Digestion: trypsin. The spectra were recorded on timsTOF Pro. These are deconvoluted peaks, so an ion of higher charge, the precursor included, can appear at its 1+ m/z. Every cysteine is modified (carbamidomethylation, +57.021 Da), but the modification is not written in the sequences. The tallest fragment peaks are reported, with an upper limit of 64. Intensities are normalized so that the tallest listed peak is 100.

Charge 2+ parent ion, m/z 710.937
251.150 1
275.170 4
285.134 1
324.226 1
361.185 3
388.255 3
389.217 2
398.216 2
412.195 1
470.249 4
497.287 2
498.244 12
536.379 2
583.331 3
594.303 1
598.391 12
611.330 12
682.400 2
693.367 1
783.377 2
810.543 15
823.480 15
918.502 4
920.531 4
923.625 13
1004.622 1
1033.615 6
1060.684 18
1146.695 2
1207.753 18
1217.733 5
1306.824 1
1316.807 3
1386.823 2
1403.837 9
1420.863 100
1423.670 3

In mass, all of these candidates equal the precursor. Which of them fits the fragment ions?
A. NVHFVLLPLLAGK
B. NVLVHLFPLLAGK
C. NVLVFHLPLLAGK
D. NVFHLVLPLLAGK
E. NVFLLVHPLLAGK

Answer D: NVFHLVLPLLAGK.

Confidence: confident
What each peak is:
1420.863  precursor
1060.684  y10
1207.753  y11
810.543  y8
823.480  b7
923.625  y9
598.391  y6
498.244  b4
611.330  b5
1033.615  b9
1217.733  b11
920.531  b8
275.170  y3
470.249  a4
388.255  y4
583.331  a5
361.185  b3
1146.695  b10
398.216  int. FHL
497.287  int. VFHL
251.150  int. HL
324.226  int. LPL
1306.824  y12
285.134  int. FH
594.303  b5-17
693.367  b6-17